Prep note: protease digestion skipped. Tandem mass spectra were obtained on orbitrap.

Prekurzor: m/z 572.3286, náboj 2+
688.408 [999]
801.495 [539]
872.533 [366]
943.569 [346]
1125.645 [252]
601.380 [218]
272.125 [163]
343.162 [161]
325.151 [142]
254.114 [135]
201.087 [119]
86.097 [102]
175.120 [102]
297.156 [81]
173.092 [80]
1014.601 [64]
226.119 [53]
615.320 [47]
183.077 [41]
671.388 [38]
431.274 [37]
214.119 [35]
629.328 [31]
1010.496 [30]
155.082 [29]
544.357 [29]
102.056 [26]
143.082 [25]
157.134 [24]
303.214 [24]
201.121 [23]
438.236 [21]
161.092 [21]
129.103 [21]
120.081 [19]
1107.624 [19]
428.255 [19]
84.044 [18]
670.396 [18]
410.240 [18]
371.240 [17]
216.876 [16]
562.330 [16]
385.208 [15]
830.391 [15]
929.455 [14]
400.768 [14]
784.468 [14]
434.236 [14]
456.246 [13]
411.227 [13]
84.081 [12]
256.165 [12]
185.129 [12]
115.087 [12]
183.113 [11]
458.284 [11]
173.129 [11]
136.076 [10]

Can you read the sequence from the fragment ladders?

The precursor's neutral mass is 1142.643 Da, given m/z 572.3286 and charge 2+.

y ions in order from the C-terminus, measured from water plus a proton (19.018):
y1 175.120: +156.102 = R
y2 303.214: +128.094 = K
y3 431.274: +128.060 = Q
y4 544.357: +113.083 = L/I
y5 601.380: +57.023 = G
y6 688.408: +87.028 = S
y7 801.495: +113.087 = L/I
y8 872.533: +71.038 = A
y9 943.569: +71.036 = A
y10 1014.601: +71.032 = A
MH+ - last y ion: 129.05 = E

Take a proton (1.007) as the start and read the b series from the N-terminus:
b2 201.087: +200.080 = a gap that may be A + E, or C + P (this step gives no order)
b3 272.125: +71.038 = A
b4 343.162: +71.037 = A
b5 456.246: +113.084 = L/I

With a calculated mass of 1142.641 Da, EAAAISGLQKR is the matched peptide. Caveat: nothing in these steps tells L from I.

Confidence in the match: 99%
Interpreted peaks: immonium E-H2O = 84.044, immonium K-NH3 = 84.081, immonium L/I = 86.097, a1 = 102.056, int. AA-CO = 115.087, int. AA = 143.082, int. AI-CO = 157.134, a2 = 173.092, y1 = 175.120, b2-H2O = 183.077, int. AI = 185.129, b2 = 201.087, int. AAA = 214.119, b3-H2O = 254.114, int. AAI = 256.165, b3 = 272.125, y2 = 303.214, b4-H2O = 325.151, b4 = 343.162, y8-NH3++ = 428.255, y3 = 431.274, b5-H2O = 438.236, b5 = 456.246, y4 = 544.357, y5 = 601.380, y6-H2O = 670.396, y6-NH3 = 671.388, y6 = 688.408, y7-NH3 = 784.468, y7 = 801.495, y8 = 872.533, y9 = 943.569, y10 = 1014.601